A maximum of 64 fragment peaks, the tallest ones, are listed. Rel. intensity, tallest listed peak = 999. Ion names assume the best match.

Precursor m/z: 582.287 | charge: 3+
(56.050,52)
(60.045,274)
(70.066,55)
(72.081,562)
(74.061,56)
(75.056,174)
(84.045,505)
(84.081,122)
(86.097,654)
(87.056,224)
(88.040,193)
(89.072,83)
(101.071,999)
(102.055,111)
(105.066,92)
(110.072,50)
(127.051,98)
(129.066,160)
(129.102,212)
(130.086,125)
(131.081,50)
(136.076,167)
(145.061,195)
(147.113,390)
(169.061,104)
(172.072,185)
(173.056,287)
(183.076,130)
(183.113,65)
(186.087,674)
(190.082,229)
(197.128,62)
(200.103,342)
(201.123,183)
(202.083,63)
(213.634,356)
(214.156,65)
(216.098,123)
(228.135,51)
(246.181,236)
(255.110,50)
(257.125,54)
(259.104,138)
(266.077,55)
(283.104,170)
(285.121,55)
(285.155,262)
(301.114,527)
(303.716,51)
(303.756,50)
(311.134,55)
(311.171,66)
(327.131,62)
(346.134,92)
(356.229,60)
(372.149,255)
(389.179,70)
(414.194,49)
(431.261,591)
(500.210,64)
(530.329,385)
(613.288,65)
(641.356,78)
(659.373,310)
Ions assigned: 60.045: S immonium, 72.081: V immonium, 74.061: y1++, 84.045: E-H2O immonium, 84.081: K-NH3 immonium, 86.097: L/I immonium, 87.056: N immonium, 88.040: a1, 101.071: Q immonium, 102.055: E immonium, 129.102: y1-H2O, 130.086: y1-NH3, 145.061: a2, 147.113: y1, 172.072: internal GN, 173.056: b2, 183.113: internal LS-H2O, 186.087: internal GQ, 200.103: internal QA, 201.123: internal LS, 202.083: internal NS, 216.098: internal SQ, 228.135: internal QV, 246.181: y2, 257.125: internal GQA, 259.104: internal SGN, 283.104: b3-H2O, 285.155: internal VGQ, 301.114: b3, 346.134: internal SGNS, 356.229: y3-H2O, 372.149: b4, 431.261: y4, 500.210: b5, 530.329: y5, 613.288: b6, 641.356: y6-H2O, 659.373: y6
First choice: DGQAQLSGNSQEVGQVK
Certainty: confident, 99%
Modifications: none; Matched intensity: 80%; Cleavages seen: 10 of 16; Organism: Fructobacillus tropaeoli; Neutral mass: 1743.839 Da

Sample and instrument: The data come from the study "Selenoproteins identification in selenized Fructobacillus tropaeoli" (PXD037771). The analysed material came from Fructobacillus tropaeoli. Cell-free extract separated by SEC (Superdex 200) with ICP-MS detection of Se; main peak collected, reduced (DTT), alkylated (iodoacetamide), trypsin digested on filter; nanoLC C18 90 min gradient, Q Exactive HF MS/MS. Recorded for this sample: strain: CRL 2034; material: cell-free extract; medium: MRSf; time: 24 h growth; extract: size-exclusion chromatography selenium peak fraction, trypsin digest. The digestion used trypsin. Fragmentation was carried out by HCD, with Q Exactive HF as the instrument.